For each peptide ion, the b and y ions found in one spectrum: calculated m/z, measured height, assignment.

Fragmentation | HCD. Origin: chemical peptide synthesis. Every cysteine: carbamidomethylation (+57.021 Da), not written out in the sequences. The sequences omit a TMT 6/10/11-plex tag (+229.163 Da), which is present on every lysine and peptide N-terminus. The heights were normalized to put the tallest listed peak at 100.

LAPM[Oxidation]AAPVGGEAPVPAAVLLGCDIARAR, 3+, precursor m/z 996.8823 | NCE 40
175.119 [24] <y1> / 246.156 [10] <y2> / 293.693 [26] <y5^2> / 343.254 [86] <b1> / 351.206 [3] <y6^2>
402.257 [3] <y3> / 414.291 [100] <b2> / 431.222 [1] <y7^2> / 459.732 [3] <y8^2> / 473.294 [5] <y4>
511.344 [5] <b3> / 516.274 [4] <y9^2> / 572.816 [5] <y10^2> / 586.378 [41] <y5> / 622.351 [4] <y11^2>
657.869 [5] <y12^2> / 658.380 [14] <b4> / 693.388 [2] <y13^2> / 701.405 [10] <y6> / 729.417 [24] <b5>
741.914 [51] <y14^2> / 791.448 [2] <y15^2> / 800.454 [78] <b6> / 839.975 [22] <y16^2> / 861.436 [4] <y7>
875.493 [27] <y17^2> / 918.457 [15] <y8> / 940.015 [2] <y18^2> / 968.525 [6] <y19^2> / 996.575 [12] <b8>
997.036 [14] <y20^2> / 1031.542 [12] <y9> / 1053.596 [4] <b9> / 1095.097 [41] <y22^2> / 1110.618 [4] <b10>
1130.615 [11] <y23^2> / 1144.625 [10] <y10> / 1166.134 [12] <y24^2> / 1239.661 [9] <b11> / 1243.694 [8] <y11>
1310.698 [13] <b12> / 1314.731 [5] <y12> / 1385.768 [10] <y13> / 1407.750 [2] <b13> / 1482.821 [24] <y14>
1506.819 [3] <b14> / 1581.889 [2] <y15> / 1678.942 [6] <y16> / 1749.979 [2] <y17>

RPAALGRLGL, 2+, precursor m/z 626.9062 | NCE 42
132.102 [11] <y1> / 189.123 [15] <y2> / 302.207 [6] <y3> / 386.271 [55] <b1> / 398.256 [5] <b6^2>
476.306 [18] <b7^2> / 515.330 [7] <y5> / 561.359 [4] <b9^2> / 625.398 [5] <b4> / 628.414 [5] <y6>
699.451 [7] <y7> / 770.488 [5] <y8> / 795.504 [11] <b6> / 867.541 [100] <y9>

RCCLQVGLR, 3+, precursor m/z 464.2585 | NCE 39
175.119 [100] <y1> / 193.639 [9] <b1^2> / 273.655 [13] <b2^2> / 288.203 [9] <y2> / 345.224 [44] <y3>
353.670 [11] <b3^2> / 386.271 [7] <b1> / 410.212 [10] <b4^2> / 444.293 [49] <y4> / 474.241 [78] <b5^2>
523.775 [17] <b6^2> / 546.302 [25] <b2> / 552.286 [69] <b7^2> / 572.352 [33] <y5> / 608.828 [16] <b8^2>
685.436 [11] <y6> / 845.466 [6] <y7> / 947.475 [6] <b5> / 1005.497 [7] <y8> / 1103.565 [4] <b7>

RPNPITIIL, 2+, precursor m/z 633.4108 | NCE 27
245.186 [10] <y2> / 386.271 [2] <b1> / 404.256 [5] <b5^2> / 454.779 [12] <b6^2> / 511.321 [56] <b7^2>
567.863 [100] <b8^2> / 597.367 [2] <b3> / 807.504 [2] <b5> / 908.552 [3] <b6> / 1021.636 [8] <b7>
1134.720 [1] <b8>

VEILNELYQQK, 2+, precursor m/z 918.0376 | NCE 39
329.239 [41] <b1> / 376.276 [44] <y1> / 458.281 [100] <b2> / 504.334 [31] <y2> / 571.365 [48] <b3>
632.393 [28] <y3> / 684.449 [29] <b4> / 795.456 [26] <y4> / 798.492 [20] <b5> / 908.540 [16] <y5>
927.535 [38] <b6> / 1037.583 [7] <y6> / 1040.619 [21] <b7> / 1151.626 [14] <y7> / 1203.682 [9] <b8>
1264.710 [12] <y8> / 1331.741 [5] <b9> / 1377.794 [5] <y9> / 1459.799 [2] <b10> / 1506.837 [6] <y10>

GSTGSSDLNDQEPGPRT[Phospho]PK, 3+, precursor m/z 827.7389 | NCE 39
287.192 [11] <b1> / 374.224 [12] <b2> / 376.276 [18] <y1> / 473.328 [100] <y2> / 475.271 [12] <b3>
531.289 [11] <y7^2> / 532.293 [10] <b4> / 619.325 [10] <b5> / 659.840 [4] <y9^2> / 706.357 [8] <b6>
821.384 [63] <b7> / 914.437 [8] <b16^2> / 934.468 [9] <b8> / 1048.511 [9] <b9> / 1163.538 [34] <b10>
1291.596 [5] <b11> / 1420.639 [12] <b12>

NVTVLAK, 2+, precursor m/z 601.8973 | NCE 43
344.213 [100] <b1> / 376.276 [46] <y1> / 443.282 [50] <b2> / 447.313 [55] <y2> / 544.329 [67] <b3>
560.397 [45] <y3> / 643.398 [49] <b4> / 659.465 [21] <y4> / 756.482 [30] <b5> / 760.513 [28] <y5>
827.519 [12] <b6> / 859.581 [9] <y6>

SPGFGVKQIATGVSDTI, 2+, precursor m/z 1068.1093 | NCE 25
317.202 [30] <b1> / 618.345 [5] <b4> / 630.379 [3] <b8^2> / 686.921 [17] <b9^2> / 692.346 [6] <y7>
722.440 [19] <b10^2> / 763.383 [6] <y8> / 772.964 [23] <b11^2> / 774.435 [5] <b6> / 801.474 [8] <b12^2>
851.009 [58] <b13^2> / 876.467 [2] <y9> / 894.525 [17] <b14^2> / 910.012 [33] <y16^2> / 952.038 [100] <b15^2>
1002.562 [36] <b16^2> / 1004.526 [3] <y10> / 1131.693 [5] <b7> / 1259.751 [2] <b8> / 1361.784 [4] <y11>
1372.835 [3] <b9> / 1443.872 [4] <b10>

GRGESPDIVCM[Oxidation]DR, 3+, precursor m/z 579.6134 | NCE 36
175.119 [34] <y1> / 222.150 [3] <b2^2> / 250.661 [2] <b3^2> / 290.146 [3] <y2> / 315.182 [15] <b4^2>
358.698 [11] <b5^2> / 437.181 [1] <y3> / 464.738 [100] <b7^2> / 511.226 [2] <y8^2> / 521.280 [24] <b8^2>
570.814 [24] <b9^2> / 597.212 [7] <y4> / 629.357 [2] <b4> / 650.829 [9] <b10^2> / 696.280 [7] <y5>
716.389 [1] <b5> / 781.861 [5] <b12^2> / 809.364 [8] <y6> / 924.391 [3] <y7> / 928.469 [7] <b7>
1021.444 [3] <y8> / 1041.553 [4] <b8> / 1108.476 [1] <y9> / 1140.621 [3] <b9>

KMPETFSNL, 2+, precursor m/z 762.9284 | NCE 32
132.102 [1] <y1> / 246.145 [9] <y2> / 333.177 [5] <y3> / 472.786 [35] <b4^2> / 480.245 [3] <y4>
523.309 [49] <b5^2> / 581.293 [2] <y5> / 587.428 [19] <b1> / 596.844 [66] <b6^2> / 640.360 [80] <b7^2>
697.381 [100] <b8^2> / 718.469 [41] <b2> / 807.388 [9] <y7> / 938.429 [6] <y8> / 944.564 [9] <b4>
1045.612 [9] <b5> / 1192.680 [10] <b6> / 1279.712 [6] <b7>

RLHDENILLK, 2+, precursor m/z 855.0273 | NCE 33
376.276 [91] <y1> / 386.271 [29] <b1> / 489.360 [37] <y2> / 497.767 [7] <b6^2> / 602.444 [22] <y3>
610.851 [8] <b8^2> / 636.414 [14] <b3> / 667.393 [8] <b9^2> / 715.528 [11] <y4> / 751.441 [100] <b4>
829.571 [18] <y5> / 880.484 [16] <b5> / 958.613 [64] <y6> / 1073.640 [15] <y7> / 1210.699 [7] <y8>
1220.695 [12] <b8> / 1323.783 [12] <y9> / 1333.779 [15] <b9>